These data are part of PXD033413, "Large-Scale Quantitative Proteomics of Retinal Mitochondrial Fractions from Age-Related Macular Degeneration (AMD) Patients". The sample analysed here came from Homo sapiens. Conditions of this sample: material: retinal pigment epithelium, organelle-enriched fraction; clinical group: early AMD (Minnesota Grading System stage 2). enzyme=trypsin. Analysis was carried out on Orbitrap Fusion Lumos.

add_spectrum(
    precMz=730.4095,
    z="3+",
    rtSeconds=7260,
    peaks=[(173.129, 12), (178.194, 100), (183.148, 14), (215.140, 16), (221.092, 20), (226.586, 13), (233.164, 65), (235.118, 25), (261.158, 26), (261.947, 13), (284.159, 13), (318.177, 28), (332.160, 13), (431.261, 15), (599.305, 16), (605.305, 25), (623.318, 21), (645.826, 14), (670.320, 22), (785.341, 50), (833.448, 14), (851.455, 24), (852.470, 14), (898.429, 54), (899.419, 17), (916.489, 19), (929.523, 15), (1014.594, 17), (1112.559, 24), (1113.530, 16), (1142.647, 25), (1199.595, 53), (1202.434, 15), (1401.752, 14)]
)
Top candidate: PHISSTPLTIQDELLILGNK
Confidence in the match: 90%
Competing matches: none
PTMs: none
Theoretical neutral mass: 2188.2103 Da
Error: -1.7 ppm
Share of listed intensity explained: 27%
Observed mass: 2188.207 Da
Order not shown by the fragments: P1-H2, I3-T6, P7-L8, T9-I10, E13-I16, N19-K20
Matched peaks: 235.118: b2, 261.158: y2, 318.177: y3, 431.261: y4, 605.305: b6-H2O, 623.318: b6, 645.826: b12++, 833.448: b8, 916.489: b9-H2O, 1014.594: y9, 1142.647: y10